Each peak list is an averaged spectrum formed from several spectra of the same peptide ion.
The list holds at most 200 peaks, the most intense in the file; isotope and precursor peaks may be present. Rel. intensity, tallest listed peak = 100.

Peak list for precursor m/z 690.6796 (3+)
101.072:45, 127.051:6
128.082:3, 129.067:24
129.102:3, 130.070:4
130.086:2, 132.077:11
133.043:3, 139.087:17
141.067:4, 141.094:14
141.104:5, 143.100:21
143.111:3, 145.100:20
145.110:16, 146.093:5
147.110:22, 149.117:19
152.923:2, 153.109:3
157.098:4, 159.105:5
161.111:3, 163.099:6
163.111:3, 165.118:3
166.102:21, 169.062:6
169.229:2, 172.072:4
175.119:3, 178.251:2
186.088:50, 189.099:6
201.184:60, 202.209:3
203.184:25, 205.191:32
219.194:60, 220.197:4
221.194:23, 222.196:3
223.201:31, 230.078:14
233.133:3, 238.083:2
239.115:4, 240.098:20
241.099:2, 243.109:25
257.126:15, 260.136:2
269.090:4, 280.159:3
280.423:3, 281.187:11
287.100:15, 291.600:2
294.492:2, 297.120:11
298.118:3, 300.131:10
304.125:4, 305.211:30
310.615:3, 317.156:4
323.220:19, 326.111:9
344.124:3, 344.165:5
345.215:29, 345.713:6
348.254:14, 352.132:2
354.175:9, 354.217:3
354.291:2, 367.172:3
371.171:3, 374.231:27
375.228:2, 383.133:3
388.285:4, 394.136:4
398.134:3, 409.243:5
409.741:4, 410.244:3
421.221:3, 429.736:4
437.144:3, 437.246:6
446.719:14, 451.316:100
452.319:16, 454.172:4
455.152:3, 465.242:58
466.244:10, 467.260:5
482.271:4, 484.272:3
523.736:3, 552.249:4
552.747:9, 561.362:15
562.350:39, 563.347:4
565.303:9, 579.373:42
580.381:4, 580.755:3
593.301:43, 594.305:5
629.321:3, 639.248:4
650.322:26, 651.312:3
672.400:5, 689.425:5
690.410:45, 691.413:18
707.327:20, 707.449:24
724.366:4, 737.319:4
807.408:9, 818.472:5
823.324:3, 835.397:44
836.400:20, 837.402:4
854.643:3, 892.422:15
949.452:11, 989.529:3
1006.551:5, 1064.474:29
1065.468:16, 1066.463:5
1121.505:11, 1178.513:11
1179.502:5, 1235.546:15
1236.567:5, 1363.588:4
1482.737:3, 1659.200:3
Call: (itraq8)-C(cam)QGGQGGN(deam)GGGQQQK(itraq8) (99%)
Modified residues: an iTRAQ 8-plex tag on the N-terminus, carbamidomethylation on C1, deamidation on N8 and an iTRAQ 8-plex tag on K15 | Share of listed intensity explained: 45% | From protein: Periplasmic serine endoprotease DegP (degP, P0C0V0) | Position in protein: 95-109
Fragment annotation: 101.072 (immonium Q) | 133.043 (immonium C(cam)) | 172.072 (internal-GGG) | 230.078 (internal-GGN(deam)) | 243.109 (internal-QGG) | 287.100 (internal-GGN(deam)G) | 300.131 (internal-GGQG) | 305.211 (whole tag) | 354.217 (y3²⁺) | 371.171 (internal-QGGQ) | 437.246 (a1) | 451.316 (y1) | 452.319 (y1 13C) | 465.242 (b1) | 466.244 (b1 13C) | 561.362 (y2-H2O) | 562.350 (y2-NH3) | 563.347 (y2-NH3 13C) | 565.303 (a2) | 579.373 (y2) | 580.381 (y2 13C) | 593.301 (b2) | 594.305 (b2 13C) | 650.322 (b3) | 689.425 (y3-H2O) | 707.327 (b4) | 707.449 (y3) | 807.408 (a5) | 818.472 (y4-NH3) | 835.397 (b5) | 836.400 (b5 13C) | 837.402 (b5 13C2) | 892.422 (b6) | 949.452 (b7) | 989.529 (y7-NH3) | 1006.551 (y7) | 1064.474 (b8) | 1065.468 (b8 13C) | 1066.463 (b8 13C2) | 1121.505 (b9) | 1178.513 (b10) | 1179.502 (b10 13C) | 1235.546 (b11) | 1236.567 (b11 13C) | 1363.588 (b12)

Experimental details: The sample was taken from Escherichia coli. Fragmented by HCD.